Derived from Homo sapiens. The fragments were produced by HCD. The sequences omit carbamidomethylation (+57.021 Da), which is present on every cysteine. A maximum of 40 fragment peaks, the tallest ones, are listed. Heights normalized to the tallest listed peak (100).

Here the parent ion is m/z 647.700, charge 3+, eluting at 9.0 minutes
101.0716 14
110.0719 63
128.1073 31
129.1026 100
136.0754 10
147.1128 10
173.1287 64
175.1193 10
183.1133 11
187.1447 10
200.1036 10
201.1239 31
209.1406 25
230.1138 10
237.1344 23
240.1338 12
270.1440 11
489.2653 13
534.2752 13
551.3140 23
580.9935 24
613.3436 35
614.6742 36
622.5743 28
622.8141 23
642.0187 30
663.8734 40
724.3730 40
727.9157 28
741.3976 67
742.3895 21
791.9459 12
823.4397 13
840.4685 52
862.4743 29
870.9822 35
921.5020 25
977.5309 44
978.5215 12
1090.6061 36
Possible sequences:
* VTSAQKHVLHVQLNRPN	99%
Mods: none | Backbone bonds with an ion: 11 of 16 | Protein match: Delta(3,5)-Delta(2,4)-dienoyl-CoA isomerase, mitochondrial (ECH1, Q13011) | Location: 60-76 | Protein's organism: Homo sapiens
Annotated peaks:
101.0716: Q immonium
110.0719: H immonium
173.1287: a2
183.1133: b2-H2O
200.1036: int. AQ
201.1239: b2
209.1406: int. HV-CO
230.1138: y2
237.1344: int. HV
270.1440: b3-H2O
489.2653: y8²⁺
551.3140: b10²⁺
580.9935: y15³⁺
613.3436: y5
614.6742: y16³⁺
642.0187: p-NH3³⁺
663.8734: y11²⁺
724.3730: y6-NH3
727.9157: y12²⁺
741.3976: y6
791.9459: y13²⁺
823.4397: y7-NH3
840.4685: y7
862.4743: y15-NH3²⁺
870.9822: y15²⁺
921.5020: y16²⁺
977.5309: y8
1090.6061: y9